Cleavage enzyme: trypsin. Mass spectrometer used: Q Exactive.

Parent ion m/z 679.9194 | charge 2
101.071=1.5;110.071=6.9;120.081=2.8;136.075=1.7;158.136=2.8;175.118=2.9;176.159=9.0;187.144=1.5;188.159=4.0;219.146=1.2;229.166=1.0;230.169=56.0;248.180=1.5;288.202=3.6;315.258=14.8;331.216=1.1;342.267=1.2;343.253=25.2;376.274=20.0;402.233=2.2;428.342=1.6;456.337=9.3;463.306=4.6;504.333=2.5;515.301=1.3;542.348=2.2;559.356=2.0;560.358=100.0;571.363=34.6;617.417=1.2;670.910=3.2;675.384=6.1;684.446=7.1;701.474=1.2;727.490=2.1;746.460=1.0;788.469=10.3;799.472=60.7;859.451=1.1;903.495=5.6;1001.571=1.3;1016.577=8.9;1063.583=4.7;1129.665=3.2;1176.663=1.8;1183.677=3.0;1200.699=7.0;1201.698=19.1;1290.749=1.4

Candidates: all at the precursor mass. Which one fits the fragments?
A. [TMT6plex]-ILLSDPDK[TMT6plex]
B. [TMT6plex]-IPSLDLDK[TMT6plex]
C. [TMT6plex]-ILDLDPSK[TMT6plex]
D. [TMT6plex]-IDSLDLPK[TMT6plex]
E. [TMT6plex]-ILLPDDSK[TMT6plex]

Pick C, [TMT6plex]-ILDLDPSK[TMT6plex]. Counting the matched b and y ions gives 5 for A, 3 for B, 12 for C, 3 for D and 6 for E.

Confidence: 0.99
Marked peaks: 560.358 y3, 799.472 b5, 230.169 intact tag, 571.363 b3, 343.253 b1, 376.274 y1, 315.258 a1, 788.469 y5, 456.337 b2, 1016.577 y7, 684.446 b4, 675.384 y4, 903.495 y6, 463.306 y2, 670.910 precursor-H2O++, 542.348 y3-H2O, 428.342 a2